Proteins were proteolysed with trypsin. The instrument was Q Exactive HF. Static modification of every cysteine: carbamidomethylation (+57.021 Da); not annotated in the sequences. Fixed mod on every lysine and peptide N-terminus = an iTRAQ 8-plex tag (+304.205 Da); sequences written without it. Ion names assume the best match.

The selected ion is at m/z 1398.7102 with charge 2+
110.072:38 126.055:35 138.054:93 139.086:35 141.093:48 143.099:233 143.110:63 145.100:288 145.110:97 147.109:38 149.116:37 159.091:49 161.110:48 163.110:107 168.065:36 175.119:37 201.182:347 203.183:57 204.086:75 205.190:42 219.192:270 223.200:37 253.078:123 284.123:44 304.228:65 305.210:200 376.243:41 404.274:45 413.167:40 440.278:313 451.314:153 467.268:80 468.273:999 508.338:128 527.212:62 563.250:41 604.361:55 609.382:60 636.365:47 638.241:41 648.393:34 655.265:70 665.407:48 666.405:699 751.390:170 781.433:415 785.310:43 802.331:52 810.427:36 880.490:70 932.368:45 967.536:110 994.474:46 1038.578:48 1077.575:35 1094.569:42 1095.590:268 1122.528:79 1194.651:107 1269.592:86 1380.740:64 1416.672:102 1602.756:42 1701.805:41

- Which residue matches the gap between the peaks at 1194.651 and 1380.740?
  Measured gap 186.089 versus residue mass 186.079: a match to tryptophan (W).

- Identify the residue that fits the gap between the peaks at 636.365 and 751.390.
  They sit 115.025 apart, and that matches aspartate (D) (residue mass 115.027).

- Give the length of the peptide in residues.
  20 residues.

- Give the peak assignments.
  159.091	imm(W)
284.123	int. PAD
305.210	whole tag
413.167	int. PADE
440.278	a1
451.314	y1
468.273	b1
508.338	y2
609.382	y3
636.365	b3
648.393	y4-H2O
655.265	int. PADENQ
666.405	y4
751.390	b4
781.433	y5
880.490	y6
967.536	y7
994.474	b6
1038.578	y8
1077.575	y9-H2O
1095.590	y9
1122.528	b7
1194.651	y10
1269.592	b8
1380.740	y11
1416.672	b9
1602.756	b10
1701.805	b11

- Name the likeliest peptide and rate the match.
  YPADENQFFWVGASVN[Deamidated]GTGK
Assignment confidence: high